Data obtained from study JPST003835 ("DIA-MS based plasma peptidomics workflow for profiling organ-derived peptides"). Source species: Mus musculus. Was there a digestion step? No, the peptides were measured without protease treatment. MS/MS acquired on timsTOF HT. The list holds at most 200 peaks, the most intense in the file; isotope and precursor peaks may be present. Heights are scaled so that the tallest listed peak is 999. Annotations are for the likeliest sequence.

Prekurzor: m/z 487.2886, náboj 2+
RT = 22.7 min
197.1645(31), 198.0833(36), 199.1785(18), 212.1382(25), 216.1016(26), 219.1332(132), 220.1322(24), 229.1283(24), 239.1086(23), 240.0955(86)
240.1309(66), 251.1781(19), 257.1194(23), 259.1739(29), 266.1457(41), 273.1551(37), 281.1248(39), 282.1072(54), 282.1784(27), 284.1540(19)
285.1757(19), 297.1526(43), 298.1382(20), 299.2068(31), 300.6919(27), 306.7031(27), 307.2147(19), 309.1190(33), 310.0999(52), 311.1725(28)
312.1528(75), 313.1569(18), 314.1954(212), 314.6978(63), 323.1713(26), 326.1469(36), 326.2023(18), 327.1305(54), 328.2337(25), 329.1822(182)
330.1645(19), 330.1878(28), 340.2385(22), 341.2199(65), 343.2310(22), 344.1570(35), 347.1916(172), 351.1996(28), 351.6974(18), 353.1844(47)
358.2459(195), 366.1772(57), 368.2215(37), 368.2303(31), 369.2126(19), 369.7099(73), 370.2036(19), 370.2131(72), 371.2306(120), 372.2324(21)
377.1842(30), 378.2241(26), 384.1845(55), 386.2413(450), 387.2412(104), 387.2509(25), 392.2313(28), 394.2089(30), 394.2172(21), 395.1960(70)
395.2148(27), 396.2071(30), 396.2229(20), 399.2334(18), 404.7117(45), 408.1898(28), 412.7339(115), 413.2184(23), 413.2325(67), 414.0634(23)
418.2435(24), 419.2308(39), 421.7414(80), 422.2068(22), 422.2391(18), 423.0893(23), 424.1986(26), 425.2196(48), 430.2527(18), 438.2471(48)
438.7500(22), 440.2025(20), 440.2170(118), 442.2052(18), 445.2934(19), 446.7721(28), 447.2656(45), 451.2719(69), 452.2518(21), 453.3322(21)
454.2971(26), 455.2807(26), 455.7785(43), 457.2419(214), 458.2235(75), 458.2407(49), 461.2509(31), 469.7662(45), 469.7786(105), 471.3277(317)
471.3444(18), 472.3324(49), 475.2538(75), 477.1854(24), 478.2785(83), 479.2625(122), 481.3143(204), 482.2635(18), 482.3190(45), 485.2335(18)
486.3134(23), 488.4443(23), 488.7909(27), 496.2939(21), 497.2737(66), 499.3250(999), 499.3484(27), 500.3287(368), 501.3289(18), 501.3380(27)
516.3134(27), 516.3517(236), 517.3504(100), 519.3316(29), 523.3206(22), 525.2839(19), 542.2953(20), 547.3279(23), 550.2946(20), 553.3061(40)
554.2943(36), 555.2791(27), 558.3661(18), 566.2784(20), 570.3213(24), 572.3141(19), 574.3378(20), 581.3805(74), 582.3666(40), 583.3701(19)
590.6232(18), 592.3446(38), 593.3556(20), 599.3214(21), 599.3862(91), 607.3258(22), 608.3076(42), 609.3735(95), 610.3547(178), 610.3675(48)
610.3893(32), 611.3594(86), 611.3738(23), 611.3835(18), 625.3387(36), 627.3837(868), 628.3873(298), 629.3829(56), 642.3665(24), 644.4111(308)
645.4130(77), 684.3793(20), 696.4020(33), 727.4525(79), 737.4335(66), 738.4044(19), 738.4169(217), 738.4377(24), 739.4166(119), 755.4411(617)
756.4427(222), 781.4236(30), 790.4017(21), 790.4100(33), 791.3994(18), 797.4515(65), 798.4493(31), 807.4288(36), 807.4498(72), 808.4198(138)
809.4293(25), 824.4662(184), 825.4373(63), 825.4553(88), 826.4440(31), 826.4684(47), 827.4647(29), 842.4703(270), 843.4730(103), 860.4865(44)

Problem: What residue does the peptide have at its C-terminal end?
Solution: L/I, leucine or isoleucine.

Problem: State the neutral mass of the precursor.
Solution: 972.563 Da, i.e. (m/z − 1.00728) × 2.

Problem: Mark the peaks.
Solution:
- 219.1332: y2
- 273.1551: b3
- 314.1954: b6 2+
- 314.6978: b6 2+ 13C
- 326.1469: int. QQS-H2O
- 329.1822: y3-H2O
- 330.1645: y3-NH3
- 330.1878: y3-H2O 13C
- 344.1570: int. QQS
- 347.1916: y3
- 358.2459: a4
- 368.2303: b4-H2O
- 369.2126: b4-NH3
- 369.7099: b7-NH3 2+
- 371.2306: int. GSLL
- 372.2324: int. GSLL 13C
- 378.2241: b7 2+
- 386.2413: b4
- 387.2412: b4 13C
- 412.7339: b8-H2O 2+
- 413.2325: b8-H2O 2+ 13C
- 421.7414: b8 2+
- 422.2391: b8 2+ 13C
- 457.2419: y4-H2O
- 458.2235: y4-NH3
- 458.2407: y4-H2O 13C
- 471.3277: a5
- 472.3324: a5 13C
- 475.2538: y4
- 478.2785: parent-H2O 2+
- 481.3143: b5-H2O
- 482.3190: b5-H2O 13C
- 499.3250: b5
- 500.3287: b5 13C
- 501.3289: b5 13C2
- 570.3213: y5-H2O
- 599.3862: a6
- 609.3735: b6-H2O
- 610.3547: b6-NH3
- 611.3594: b6-NH3 13C
- 627.3837: b6
- 628.3873: b6 13C
- 727.4525: a7
- 737.4335: b7-H2O
- 738.4169: b7-NH3
- 738.4377: b7-H2O 13C
- 739.4166: b7-NH3 13C
- 755.4411: b7
- 756.4427: b7 13C
- 824.4662: b8-H2O
- 825.4553: b8-NH3
- 842.4703: b8
- 843.4730: b8 13C

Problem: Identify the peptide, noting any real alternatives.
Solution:
1) KGSLLQQSL | 99%

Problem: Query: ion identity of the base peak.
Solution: Ion: b5. m/z: 499.3250. Corresponds to the first 5 residues (KGSLL), charge 1+.

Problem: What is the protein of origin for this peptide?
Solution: Mitochondrial import inner membrane translocase subunit Tim23 (Timm23, Q9WTQ8), residues 201 to 209.

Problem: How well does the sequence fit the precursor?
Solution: m/z calculated: 487.2875. Resulting error: +2.3 ppm.

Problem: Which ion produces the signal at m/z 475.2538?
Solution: That peak, m/z 475.2538, is y4: the last 4 residues (QQSL), charge 1+.